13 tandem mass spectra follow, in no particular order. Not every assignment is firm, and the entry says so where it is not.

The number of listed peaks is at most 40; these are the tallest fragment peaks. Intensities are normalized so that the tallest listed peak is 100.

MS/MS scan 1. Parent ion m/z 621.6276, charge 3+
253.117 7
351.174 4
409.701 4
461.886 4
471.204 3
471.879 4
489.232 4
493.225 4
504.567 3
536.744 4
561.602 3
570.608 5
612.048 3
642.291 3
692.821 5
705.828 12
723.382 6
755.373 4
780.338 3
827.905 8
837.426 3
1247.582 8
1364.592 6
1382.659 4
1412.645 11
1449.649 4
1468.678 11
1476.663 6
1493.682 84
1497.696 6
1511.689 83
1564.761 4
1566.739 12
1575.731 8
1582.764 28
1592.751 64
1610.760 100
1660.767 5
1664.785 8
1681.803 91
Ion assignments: 253.117: y2 +AY, 723.382: b6, 837.426: b7 +N, 1247.582: b11, 705.828: b12 2+ +Y, 1511.689: b13 +T, 1610.760: b14 +V, 1681.803: b15 +A, 536.744: b9-NH3 2+, 1493.682: b13-H2O, 1592.751: b14-H2O, 1664.785: b15-NH3, 1582.764: a14
Plausible peptides:
* KTHIQDNHDGTYTVAY, moderate

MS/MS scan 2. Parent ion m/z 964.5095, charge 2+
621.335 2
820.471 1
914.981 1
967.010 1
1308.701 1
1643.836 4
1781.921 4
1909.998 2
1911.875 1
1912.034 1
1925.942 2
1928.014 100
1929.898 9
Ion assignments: 914.981: y18 2+, 621.335: b6, 1781.921: b18, 1928.014: p
Plausible peptides:
* VSVPTHPEAVGDASLTVVK, carrying a sodium ion in place of a proton (+21.982 Da) at an undetermined site, low

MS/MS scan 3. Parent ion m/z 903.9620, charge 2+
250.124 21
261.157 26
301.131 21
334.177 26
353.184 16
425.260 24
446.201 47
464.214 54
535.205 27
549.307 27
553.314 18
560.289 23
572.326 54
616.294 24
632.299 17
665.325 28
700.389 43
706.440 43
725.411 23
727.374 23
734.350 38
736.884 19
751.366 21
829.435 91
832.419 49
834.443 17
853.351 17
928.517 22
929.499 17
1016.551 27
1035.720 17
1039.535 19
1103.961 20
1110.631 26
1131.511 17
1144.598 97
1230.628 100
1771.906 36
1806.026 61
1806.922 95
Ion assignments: 425.260: y3 +LHR, 572.326: y4 +F, 700.389: y5 +Q, 829.435: y6 +E, 928.517: y7 +V, 1230.628: y10 +SSQ, 464.214: b4, 751.366: b7 +LSS, 1039.535: y8-NH3, 727.374: y12-H2O 2+, 446.201: b4-H2O, 734.350: b7-NH3, 1806.922: p
Plausible peptides:
* FTSQLSSQVEQFLHR, very high
Modified residues: none | Calculated monoisotopic mass: 1805.9060 Da | Bonds covered: 8 of 14 | Residues whose order the peaks leave open: F1-Q4, L13-R15

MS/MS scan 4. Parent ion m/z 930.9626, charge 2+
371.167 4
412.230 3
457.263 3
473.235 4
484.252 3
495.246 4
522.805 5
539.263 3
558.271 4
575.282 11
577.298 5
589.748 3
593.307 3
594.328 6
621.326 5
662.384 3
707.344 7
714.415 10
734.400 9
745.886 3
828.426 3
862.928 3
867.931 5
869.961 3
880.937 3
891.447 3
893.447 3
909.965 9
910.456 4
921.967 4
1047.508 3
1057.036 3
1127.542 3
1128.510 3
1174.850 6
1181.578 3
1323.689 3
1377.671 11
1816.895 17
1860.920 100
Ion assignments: 593.307: y5, 707.344: y6 +N, 1127.542: y9 +FSW, 1377.671: y11 +HL, 745.886: y12 2+ +L, 371.167: b3 +[Delta:H(2)C(2)]-TWG, 484.252: b4 +L, 621.326: b5 +H, 734.400: b6 +L, 921.967: p-H2O 2+, 1860.920: p
Plausible peptides:
* [Delta:H(2)C(2)]-TWGLHLFSWNPSYAR, low

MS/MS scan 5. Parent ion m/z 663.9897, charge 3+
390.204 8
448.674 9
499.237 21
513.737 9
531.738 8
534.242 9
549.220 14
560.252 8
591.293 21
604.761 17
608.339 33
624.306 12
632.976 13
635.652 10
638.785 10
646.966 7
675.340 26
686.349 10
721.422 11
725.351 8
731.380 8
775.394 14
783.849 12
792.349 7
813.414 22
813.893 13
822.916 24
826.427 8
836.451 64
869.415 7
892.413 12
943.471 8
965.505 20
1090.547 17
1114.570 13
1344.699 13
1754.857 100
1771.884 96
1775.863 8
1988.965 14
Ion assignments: 608.339: y5, 721.422: y6 +L, 836.451: y7 +N[Deamidated], 965.505: y8 +E, 1771.884: y14, 591.293: y14 3+, 792.349: b13 2+, 813.414: y13-H2O 2+, 813.893: y13-NH3 2+, 1754.857: y14-NH3, 783.849: b13-NH3 2+
Plausible peptides:
* SMQNWHQLEN[Deamidated]LSNFIK, high
Modified residues: deamidation on N10 | Calculated monoisotopic mass: 1988.9414 Da | Bonds covered: 6 of 15 | Residues whose order the peaks leave open: S1-M2, Q3-L8, S12-N13, F14-K16

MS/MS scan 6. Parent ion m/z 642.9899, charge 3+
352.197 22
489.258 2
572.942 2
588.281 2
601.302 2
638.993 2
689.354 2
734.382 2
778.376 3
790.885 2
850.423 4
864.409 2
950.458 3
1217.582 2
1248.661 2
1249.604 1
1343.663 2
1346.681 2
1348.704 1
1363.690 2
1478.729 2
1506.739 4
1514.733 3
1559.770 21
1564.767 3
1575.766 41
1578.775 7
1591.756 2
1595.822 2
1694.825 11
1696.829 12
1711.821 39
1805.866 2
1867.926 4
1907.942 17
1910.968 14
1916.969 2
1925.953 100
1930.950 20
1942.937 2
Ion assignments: 489.258: y7 2+, 1363.690: y11, 1478.729: y12 +D, 1575.766: y13 +P, 352.197: b3 +TLH, 734.382: b7, 950.458: b9 +TD, 1578.775: b14, 588.281: y4-H2O, 1346.681: y11-NH3, 1694.825: y14-H2O
Plausible peptides:
* TLHPDLGTDKDKEQW[Oxidation]K, low

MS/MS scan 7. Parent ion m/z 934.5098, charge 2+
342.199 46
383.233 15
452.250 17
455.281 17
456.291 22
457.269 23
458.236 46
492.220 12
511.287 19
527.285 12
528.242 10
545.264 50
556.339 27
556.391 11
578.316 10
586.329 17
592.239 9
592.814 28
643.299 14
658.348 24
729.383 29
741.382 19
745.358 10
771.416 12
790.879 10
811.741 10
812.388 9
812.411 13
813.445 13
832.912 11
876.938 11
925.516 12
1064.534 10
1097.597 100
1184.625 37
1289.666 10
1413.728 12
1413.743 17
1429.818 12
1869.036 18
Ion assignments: 1097.597: y10, 1413.728: y13 +TSQ, 342.199: b3 +IVE, 455.281: b4 +L, 556.339: b5 +T, 771.416: b7 +SQ, 452.250: y4-H2O, 925.516: p-H2O 2+
Plausible peptides:
* IVELTSQLQLADSKSVH, very low

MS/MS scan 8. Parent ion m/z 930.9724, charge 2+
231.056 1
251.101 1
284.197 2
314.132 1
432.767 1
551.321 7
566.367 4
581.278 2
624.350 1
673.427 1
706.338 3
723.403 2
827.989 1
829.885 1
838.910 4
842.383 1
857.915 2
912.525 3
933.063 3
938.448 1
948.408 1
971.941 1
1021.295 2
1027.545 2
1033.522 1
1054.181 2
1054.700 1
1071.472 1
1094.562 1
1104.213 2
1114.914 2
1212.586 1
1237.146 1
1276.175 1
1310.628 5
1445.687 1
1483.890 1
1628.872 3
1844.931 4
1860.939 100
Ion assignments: 551.321: y4, 1027.545: y8, 838.910: y14 2+, 284.197: b3 +ALV, 706.338: b7, 1094.562: b10 +QLF, 1310.628: b12 +TD, 1860.939: p
Plausible peptides:
* ALVEGVDQLFTDYQIK and a sodium ion in place of a proton (+21.982 Da), position not fixed by the fragments, low

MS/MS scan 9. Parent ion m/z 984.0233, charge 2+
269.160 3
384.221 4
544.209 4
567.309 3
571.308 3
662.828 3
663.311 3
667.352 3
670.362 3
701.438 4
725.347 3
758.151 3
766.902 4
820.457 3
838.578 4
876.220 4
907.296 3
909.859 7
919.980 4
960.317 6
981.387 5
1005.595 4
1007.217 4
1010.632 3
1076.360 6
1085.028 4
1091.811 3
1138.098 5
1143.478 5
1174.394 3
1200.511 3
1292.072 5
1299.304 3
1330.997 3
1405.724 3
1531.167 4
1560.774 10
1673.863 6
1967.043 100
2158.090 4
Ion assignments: 384.221: b4, 663.311: b6 +QE[Cation:Na], 1560.774: b14, 1673.863: b15 +L, 1405.724: b13-H2O, 1967.043: p
Plausible peptides:
* GVNLQEFLNVTSVHLFK plus a sodium ion in place of a proton (+21.982 Da), site not determined, very low

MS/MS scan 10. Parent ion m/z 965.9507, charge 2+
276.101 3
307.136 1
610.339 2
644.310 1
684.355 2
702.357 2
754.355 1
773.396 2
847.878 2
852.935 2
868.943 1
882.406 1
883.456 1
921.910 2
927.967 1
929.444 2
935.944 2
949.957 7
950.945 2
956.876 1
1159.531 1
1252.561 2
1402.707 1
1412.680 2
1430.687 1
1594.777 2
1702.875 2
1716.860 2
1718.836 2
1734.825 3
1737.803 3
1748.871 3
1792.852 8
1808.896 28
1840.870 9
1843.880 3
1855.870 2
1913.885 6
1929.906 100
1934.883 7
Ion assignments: 610.339: y6, 1159.531: y11, 929.444: b9, 754.355: b7-NH3, 1737.803: b17-H2O, 1929.906: p
Plausible peptides:
* SGVYQHVTGEMMGGHAIR as its M+1 isotope, very low
* SGVYQ[Deamidated]HVTGEMMGGHAIR, very low

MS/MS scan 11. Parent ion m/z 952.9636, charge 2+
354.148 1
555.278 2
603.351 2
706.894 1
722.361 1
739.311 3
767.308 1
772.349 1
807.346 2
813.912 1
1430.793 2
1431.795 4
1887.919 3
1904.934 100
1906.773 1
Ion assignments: 722.361: y6, 555.278: b5, 1904.934: p
Plausible peptides:
* KDDPVTNLNN[Deamidated]AFEVAEK, very low
* KDDPVTN[Deamidated]LNNAFEVAEK, very low
* KDDPVTNLN[Deamidated]NAFEVAEK, very low

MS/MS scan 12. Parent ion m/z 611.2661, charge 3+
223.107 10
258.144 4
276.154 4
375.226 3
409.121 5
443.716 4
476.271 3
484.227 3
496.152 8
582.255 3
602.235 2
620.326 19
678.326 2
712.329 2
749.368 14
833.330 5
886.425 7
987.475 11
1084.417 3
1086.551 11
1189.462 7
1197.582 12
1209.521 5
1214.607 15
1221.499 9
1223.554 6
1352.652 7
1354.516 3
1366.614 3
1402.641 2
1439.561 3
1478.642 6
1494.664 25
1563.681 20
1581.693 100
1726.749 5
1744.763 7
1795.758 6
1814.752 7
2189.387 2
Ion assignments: no assignments
Plausible peptides: no reliable match

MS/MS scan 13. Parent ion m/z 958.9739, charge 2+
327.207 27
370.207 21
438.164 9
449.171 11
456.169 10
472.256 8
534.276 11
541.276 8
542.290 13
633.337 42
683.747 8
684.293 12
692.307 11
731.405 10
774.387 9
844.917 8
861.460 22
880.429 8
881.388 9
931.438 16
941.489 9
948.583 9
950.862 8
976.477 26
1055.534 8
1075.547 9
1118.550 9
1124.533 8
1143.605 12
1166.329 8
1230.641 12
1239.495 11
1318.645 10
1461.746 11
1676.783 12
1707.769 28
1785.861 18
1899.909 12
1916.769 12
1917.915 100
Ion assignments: 534.276: y4, 633.337: y5 +V, 861.460: y7 +EV, 976.477: y8 +D, 1075.547: y9 +V, 1318.645: y11 +N[Deamidated]Q, 774.387: y13 2+ +TQ, 370.207: b3 +LQQ, 941.489: b8, 1785.861: y15-H2O
Plausible peptides:
* LQQTQN[Deamidated]QVDEVVDIMR, moderate
* LQQTQNQ[Deamidated]VDEVVDIMR, very low

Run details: Sample origin: Homo sapiens. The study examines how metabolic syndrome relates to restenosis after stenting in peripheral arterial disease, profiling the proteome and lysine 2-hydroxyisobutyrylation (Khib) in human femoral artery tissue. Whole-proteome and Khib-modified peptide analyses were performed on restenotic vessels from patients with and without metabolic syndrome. The proteins were cleaved with trypsin. The peptides were measured on timsTOF Pro. Fragments with a clear isotope pattern were recalculated as singly charged ions.